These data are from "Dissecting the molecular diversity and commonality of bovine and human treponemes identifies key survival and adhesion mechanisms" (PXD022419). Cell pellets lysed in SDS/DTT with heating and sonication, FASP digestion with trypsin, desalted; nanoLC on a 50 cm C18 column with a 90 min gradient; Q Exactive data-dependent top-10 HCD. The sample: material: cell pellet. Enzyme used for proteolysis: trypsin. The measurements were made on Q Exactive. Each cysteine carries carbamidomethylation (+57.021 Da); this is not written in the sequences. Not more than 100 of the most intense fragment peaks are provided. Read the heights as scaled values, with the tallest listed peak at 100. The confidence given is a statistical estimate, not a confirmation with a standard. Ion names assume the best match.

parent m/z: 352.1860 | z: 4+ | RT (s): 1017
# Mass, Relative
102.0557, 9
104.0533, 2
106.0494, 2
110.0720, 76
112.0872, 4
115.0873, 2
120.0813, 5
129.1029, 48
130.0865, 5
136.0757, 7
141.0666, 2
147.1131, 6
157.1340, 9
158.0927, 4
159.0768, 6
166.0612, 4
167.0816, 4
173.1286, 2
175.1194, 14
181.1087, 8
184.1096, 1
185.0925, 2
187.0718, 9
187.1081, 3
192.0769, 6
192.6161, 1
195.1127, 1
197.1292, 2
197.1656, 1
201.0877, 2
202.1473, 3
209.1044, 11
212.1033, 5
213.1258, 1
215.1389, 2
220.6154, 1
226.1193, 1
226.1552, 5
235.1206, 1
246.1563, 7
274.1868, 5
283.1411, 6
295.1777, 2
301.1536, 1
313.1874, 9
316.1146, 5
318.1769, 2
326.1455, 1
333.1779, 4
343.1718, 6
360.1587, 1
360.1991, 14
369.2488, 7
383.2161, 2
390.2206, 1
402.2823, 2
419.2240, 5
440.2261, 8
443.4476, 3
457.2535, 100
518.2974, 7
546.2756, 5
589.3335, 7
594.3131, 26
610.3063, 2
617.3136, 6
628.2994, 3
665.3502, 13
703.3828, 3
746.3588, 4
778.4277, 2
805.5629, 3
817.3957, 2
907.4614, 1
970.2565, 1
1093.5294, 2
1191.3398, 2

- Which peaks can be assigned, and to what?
  175.12 = y1; 246.16 = y2; 360.20 = y3; 457.25 = y4; 594.31 = y5; 665.35 = y6; 333.18 = y6++; 778.43 = y7; 907.46 = y8; 1093.53 = y10; 440.23 = y12+++; 185.09 = b2; 313.19 = b3; 628.30 = b6; 158.09 = y1-NH3; 343.17 = y3-NH3; 220.62 = y4-NH3++; 167.08 = b2-H2O; 295.18 = b3-H2O; 159.08 = internal GE-CO; 181.11 = internal AH-CO; 184.11 = internal PN-CO; 187.07 = internal GE; 209.10 = internal AH; 212.10 = internal PN; 226.16 = internal PK; 235.12 = internal HP; 283.14 = internal PNA; 316.11 = internal GEE; 102.06 = immonium E; 110.07 = immonium H; 112.09 = immonium R-NH3

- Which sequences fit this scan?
  1. SPKGEEIAHPNAR (99%)

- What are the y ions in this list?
  y1, y2, y3, y4, y5, y6, y7, y8, y10 and y12.

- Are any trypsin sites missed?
  1, located after K3.

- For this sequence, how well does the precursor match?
  The calculated m/z comes out at 352.1850, for an error of +2.8 ppm.